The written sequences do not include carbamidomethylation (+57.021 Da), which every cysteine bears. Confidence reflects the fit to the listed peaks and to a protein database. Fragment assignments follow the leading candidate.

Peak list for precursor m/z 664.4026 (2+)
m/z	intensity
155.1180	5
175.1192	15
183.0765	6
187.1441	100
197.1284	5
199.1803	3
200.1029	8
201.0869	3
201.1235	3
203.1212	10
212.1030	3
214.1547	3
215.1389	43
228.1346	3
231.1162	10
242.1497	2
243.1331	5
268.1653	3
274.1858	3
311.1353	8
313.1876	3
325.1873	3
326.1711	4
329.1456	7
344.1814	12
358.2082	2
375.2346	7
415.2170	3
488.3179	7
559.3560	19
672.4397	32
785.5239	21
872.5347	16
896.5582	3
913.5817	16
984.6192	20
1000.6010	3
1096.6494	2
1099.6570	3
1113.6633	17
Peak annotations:
* 175.1192 = y1
* 183.0765 = int. EA-H2O
* 187.1441 = a2
* 197.1284 = b2-H2O
* 200.1029 = int. AQ
* 201.0869 = int. EA
* 201.1235 = int. TV
* 214.1547 = int. QI-CO
* 215.1389 = b2
* 242.1497 = int. QI
* 243.1331 = int. LE
* 274.1858 = y2
* 311.1353 = int. EAQ-H2O
* 313.1876 = int. AQI
* 326.1711 = b3-H2O
* 329.1456 = int. EAQ
* 344.1814 = b3
* 358.2082 = y3-NH3
* 375.2346 = y3
* 415.2170 = b4
* 488.3179 = y4
* 559.3560 = y5
* 672.4397 = y6
* 785.5239 = y7
* 896.5582 = y8-NH3
* 913.5817 = y8
* 984.6192 = y9
* 1113.6633 = y10
Sequence: TLEAQIIALTVR
Estimated probability: 0.99
PTMs: none
Chemical formula: C59H106N16O18
Calculated mass: 1326.7871 Da
Precursor error: +2.7 ppm
Share of listed intensity explained: 86%
Bonds covered: 10 of 11
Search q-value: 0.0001
Protein match: Small ribosomal subunit protein uS15m (Mrps15, Q9DC71)
Residues: 125-136
Taxon: Mus musculus
Precursor neutral mass: 1326.791 Da
Residues the ladder does not order: T1-L2

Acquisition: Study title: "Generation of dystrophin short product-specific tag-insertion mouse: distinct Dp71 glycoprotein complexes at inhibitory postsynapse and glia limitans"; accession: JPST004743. Taxon: Mus musculus. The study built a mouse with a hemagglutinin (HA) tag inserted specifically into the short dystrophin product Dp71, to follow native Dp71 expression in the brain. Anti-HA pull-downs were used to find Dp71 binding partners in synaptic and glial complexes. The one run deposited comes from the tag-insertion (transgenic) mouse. The peptides come from proteins digested with trypsin. Instrument: Q Exactive (fragmentation by HCD).